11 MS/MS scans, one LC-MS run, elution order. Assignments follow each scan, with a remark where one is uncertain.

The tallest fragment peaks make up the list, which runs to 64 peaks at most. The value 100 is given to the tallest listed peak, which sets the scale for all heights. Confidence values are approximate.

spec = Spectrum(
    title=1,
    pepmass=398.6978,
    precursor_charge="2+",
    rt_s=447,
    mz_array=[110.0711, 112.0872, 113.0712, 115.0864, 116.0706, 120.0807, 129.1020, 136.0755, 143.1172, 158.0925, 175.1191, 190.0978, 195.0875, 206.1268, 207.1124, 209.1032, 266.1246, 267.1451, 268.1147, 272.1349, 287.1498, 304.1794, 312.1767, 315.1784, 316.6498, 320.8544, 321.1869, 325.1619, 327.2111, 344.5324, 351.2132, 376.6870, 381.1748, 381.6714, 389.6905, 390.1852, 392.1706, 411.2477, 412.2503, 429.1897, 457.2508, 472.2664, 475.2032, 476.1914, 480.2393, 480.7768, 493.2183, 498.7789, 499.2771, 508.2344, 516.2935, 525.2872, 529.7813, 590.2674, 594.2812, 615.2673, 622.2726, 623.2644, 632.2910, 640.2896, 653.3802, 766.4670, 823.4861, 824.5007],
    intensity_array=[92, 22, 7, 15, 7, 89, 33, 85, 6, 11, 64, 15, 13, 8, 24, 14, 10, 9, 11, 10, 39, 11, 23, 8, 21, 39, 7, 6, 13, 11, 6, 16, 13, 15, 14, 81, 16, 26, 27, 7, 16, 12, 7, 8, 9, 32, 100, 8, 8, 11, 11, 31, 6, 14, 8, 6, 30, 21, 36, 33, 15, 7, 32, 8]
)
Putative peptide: unidentified
A peptide near this m/z would explain some peaks: YAHGLKNVHR [z=3] - y_1 175.1191; y_2 312.1767; y_3 411.2477; b_4 429.1897; y_4 525.2872; y_5 653.3802; y_6 766.4670; y_7 823.4861

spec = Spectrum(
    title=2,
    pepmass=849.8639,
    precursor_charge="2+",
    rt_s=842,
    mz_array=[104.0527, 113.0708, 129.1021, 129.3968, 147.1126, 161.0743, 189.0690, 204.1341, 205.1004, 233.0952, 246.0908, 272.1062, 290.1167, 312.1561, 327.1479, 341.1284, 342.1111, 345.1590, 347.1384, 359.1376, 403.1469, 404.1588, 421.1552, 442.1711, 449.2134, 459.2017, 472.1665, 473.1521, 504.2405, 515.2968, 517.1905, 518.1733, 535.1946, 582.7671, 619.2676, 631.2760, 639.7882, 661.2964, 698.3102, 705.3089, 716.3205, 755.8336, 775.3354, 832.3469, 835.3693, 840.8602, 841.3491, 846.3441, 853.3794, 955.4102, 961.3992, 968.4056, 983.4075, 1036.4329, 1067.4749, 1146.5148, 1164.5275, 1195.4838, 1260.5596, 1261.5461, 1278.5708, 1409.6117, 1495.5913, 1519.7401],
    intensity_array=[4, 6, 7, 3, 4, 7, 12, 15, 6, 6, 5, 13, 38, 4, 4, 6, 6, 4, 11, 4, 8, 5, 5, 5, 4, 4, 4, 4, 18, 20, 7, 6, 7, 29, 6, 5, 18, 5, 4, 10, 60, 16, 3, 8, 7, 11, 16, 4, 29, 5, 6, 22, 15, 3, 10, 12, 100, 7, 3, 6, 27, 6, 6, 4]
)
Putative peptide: none found

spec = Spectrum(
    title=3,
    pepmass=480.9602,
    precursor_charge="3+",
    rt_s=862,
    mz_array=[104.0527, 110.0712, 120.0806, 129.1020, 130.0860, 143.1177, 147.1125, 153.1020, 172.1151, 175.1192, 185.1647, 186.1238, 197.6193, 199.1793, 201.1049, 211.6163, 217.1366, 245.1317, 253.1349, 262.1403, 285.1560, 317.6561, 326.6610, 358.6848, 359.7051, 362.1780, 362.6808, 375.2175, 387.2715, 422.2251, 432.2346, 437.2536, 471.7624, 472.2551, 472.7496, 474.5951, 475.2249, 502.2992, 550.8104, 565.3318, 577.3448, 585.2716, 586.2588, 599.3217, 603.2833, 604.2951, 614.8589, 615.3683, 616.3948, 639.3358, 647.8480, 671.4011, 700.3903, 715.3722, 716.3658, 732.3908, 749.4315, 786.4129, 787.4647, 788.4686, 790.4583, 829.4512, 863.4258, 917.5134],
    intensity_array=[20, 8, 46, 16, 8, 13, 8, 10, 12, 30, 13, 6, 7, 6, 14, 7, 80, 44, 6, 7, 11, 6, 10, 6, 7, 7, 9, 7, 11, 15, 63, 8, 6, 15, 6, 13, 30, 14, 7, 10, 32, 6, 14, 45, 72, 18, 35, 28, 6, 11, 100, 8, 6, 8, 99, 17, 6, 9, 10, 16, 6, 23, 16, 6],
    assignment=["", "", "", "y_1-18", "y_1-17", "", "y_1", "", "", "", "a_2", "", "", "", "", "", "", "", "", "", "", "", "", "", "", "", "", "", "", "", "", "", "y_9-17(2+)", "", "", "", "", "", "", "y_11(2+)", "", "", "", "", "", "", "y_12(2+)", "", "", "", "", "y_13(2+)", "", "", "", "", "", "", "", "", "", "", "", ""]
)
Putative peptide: VIVIGGRTGRDGLK (medium, 70%); or other (very low, 30%)
Likely also present: MLIQNADR [z=2] - y_1 175.1192; b_2 245.1317; y_4 475.2249; y_5 603.2833; y_6 716.3658; y_7 829.4512

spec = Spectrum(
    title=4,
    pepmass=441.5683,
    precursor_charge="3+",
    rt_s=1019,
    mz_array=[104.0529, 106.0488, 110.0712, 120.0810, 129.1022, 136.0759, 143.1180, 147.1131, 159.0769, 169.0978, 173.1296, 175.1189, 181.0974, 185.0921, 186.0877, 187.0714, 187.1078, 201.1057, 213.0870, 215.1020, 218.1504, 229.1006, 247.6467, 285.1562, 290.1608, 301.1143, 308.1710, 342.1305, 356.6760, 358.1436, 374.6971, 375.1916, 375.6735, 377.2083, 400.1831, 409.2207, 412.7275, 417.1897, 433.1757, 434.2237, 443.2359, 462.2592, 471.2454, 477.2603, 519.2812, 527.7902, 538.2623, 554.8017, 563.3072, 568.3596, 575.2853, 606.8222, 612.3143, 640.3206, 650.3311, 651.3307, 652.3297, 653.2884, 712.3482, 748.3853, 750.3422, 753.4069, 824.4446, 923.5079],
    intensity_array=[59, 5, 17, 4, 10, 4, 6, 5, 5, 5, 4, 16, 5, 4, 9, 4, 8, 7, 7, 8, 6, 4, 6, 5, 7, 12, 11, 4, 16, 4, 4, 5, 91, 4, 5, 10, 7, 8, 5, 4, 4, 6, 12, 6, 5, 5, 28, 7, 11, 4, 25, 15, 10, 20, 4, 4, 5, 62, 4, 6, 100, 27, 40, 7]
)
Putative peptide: none found

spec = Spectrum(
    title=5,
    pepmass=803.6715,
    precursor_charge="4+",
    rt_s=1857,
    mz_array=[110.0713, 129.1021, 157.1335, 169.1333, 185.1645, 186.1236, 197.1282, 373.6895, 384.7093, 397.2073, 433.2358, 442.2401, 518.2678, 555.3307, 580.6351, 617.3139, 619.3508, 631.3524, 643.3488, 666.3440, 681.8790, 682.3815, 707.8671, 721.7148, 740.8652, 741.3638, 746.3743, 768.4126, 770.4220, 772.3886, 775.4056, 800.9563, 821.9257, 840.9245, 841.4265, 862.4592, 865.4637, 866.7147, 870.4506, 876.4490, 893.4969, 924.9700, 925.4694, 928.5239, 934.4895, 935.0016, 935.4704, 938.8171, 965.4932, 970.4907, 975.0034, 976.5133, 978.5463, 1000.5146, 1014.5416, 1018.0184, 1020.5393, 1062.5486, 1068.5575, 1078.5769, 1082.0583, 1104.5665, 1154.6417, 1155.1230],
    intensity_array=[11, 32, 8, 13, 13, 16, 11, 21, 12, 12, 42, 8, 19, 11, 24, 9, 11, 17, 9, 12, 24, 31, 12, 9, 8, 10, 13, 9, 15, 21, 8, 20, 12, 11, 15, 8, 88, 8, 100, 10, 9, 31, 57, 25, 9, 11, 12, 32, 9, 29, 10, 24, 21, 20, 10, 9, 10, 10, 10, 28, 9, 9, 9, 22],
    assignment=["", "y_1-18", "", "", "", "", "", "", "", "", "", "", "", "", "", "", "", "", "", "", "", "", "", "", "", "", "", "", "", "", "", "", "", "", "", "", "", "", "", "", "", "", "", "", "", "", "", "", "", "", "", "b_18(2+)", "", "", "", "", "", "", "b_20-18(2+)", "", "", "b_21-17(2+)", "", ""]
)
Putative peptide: GNRPDGPRPQLDPNRAPIMAAGWILIEEK (very low, 25%); or ELGLPATMEELGIQPRDFPLMAEQAISVR (very low, 5%); or other (medium, 70%)
The fragments do not clearly separate these candidates.
Likely also present: AAGKNIGYLTDVHPKDAPGEKPSAPIADLILPHLGANTR [z=5] - b_5 442.2401; y_5 518.2678; y_6 631.3524; y_7 768.4126; b_8 775.4056; y_8 865.4637; y_9 978.5463

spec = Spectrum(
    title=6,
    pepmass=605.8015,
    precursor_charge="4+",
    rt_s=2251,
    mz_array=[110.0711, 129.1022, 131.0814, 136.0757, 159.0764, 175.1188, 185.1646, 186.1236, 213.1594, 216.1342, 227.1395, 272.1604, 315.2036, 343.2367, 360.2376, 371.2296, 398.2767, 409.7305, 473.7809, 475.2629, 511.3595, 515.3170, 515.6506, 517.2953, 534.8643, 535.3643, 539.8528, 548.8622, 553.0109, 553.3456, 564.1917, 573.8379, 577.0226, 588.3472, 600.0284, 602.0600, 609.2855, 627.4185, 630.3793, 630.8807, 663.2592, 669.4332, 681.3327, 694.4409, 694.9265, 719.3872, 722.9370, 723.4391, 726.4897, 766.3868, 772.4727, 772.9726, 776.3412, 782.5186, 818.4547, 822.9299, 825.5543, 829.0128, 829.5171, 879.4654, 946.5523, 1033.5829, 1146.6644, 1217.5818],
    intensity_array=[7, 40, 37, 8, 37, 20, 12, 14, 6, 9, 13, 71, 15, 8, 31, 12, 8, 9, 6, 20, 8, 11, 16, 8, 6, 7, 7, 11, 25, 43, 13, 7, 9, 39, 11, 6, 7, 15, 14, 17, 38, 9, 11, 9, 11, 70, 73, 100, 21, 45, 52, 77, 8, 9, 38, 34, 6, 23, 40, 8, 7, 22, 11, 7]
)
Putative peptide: unassigned

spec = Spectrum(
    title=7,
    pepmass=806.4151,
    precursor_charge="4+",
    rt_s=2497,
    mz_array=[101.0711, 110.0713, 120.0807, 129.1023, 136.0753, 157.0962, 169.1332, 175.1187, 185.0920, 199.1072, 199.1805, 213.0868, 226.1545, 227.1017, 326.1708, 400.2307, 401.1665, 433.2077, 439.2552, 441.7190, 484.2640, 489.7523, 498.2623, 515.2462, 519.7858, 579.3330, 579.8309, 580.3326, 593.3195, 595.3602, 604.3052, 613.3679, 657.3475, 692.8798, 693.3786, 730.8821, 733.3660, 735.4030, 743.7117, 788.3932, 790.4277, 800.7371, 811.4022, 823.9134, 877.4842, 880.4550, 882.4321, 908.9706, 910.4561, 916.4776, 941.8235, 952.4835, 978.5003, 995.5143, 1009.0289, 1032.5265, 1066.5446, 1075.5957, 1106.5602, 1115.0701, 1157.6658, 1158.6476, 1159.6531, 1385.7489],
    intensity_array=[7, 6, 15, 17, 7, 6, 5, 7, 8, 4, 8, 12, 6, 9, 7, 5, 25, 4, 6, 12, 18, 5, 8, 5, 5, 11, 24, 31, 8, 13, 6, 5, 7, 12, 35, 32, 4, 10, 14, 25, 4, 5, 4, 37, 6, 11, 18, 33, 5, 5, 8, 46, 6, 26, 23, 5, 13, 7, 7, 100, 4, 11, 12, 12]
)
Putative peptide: not identified

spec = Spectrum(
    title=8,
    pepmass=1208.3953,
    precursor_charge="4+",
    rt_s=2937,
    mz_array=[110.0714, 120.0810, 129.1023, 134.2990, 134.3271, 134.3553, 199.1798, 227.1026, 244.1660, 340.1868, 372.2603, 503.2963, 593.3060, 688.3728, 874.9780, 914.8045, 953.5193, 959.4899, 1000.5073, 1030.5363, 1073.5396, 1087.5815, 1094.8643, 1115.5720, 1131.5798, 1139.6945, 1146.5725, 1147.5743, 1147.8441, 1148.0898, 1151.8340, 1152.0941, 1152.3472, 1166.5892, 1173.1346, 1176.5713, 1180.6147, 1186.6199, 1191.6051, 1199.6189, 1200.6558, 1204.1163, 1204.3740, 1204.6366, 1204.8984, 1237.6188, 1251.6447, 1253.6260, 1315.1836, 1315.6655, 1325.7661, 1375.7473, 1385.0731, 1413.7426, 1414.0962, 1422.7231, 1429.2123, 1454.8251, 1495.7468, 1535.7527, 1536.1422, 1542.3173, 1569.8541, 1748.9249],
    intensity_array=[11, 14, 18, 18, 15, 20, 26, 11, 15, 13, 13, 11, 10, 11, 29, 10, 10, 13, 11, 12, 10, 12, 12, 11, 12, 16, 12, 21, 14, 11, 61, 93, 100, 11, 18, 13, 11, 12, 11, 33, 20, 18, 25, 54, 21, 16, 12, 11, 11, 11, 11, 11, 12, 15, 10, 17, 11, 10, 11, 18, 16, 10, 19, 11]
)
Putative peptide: unknown

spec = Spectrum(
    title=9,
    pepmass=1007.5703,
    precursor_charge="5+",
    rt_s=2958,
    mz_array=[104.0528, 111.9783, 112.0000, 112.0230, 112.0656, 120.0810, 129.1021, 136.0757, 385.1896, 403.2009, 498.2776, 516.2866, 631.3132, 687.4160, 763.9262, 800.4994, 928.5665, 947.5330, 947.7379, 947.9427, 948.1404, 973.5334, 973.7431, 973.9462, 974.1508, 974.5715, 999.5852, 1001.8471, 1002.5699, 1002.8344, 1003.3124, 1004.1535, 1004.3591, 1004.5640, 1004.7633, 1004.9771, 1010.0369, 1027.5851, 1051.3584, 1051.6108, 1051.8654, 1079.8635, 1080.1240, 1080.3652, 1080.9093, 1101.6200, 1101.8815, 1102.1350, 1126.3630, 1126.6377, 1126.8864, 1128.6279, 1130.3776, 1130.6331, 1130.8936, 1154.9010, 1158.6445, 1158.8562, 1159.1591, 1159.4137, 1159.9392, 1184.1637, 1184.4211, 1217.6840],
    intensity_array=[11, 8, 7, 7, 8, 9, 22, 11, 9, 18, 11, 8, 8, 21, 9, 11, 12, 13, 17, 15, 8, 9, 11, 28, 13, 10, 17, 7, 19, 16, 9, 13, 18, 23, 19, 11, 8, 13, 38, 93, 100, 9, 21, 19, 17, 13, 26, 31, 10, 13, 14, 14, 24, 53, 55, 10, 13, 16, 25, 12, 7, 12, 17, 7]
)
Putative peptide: unknown

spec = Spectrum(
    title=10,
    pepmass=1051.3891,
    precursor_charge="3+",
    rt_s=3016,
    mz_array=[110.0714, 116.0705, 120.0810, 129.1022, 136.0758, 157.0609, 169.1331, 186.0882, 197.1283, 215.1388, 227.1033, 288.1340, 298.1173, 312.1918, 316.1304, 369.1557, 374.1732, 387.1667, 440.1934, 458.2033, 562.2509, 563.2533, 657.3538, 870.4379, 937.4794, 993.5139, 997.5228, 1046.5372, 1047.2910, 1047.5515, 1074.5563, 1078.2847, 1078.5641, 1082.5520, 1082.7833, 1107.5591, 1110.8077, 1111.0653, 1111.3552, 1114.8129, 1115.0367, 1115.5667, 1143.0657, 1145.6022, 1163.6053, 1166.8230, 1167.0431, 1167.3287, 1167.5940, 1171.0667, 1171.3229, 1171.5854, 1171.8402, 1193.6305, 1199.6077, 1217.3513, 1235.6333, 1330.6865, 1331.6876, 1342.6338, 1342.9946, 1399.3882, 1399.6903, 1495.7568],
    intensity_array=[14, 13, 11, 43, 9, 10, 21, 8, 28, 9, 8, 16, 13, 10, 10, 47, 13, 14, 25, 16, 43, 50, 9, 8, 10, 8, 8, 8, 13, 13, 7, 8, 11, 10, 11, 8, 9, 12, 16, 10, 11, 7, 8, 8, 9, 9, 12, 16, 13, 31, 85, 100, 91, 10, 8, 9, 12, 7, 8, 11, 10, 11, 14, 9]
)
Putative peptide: none found

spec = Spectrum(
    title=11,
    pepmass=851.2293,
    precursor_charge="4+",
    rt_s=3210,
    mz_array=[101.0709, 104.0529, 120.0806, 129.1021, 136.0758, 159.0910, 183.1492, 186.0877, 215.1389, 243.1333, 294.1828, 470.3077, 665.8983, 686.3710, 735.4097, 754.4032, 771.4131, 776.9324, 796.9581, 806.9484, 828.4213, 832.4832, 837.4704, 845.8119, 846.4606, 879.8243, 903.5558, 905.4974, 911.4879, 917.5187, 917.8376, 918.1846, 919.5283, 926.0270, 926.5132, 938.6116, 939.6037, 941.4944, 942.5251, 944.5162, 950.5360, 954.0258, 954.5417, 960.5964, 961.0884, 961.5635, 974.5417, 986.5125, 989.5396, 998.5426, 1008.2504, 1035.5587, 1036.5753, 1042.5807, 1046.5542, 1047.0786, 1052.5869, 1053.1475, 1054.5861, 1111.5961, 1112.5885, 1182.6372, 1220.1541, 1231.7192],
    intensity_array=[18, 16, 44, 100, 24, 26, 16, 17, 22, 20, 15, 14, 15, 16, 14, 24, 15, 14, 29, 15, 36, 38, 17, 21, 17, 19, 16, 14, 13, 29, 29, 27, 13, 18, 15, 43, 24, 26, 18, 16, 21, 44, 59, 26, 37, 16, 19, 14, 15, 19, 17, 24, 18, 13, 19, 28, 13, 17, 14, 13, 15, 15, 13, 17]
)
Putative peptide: no reliable match

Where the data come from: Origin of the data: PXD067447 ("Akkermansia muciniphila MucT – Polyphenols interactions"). Species sampled: Akkermansia muciniphila ATCC BAA-835. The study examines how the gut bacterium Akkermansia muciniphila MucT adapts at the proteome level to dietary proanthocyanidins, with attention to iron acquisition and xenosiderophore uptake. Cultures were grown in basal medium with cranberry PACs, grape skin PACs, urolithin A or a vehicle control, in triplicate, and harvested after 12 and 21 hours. Conditions of this sample: strain: MucT (ATCC BAA-835); material: cells; medium: basal medium; treatment: vehicle control; time: 21 h. Digestion enzyme: trypsin. Spectra were acquired by HCD fragmentation; the instrument was Orbitrap Exploris 480.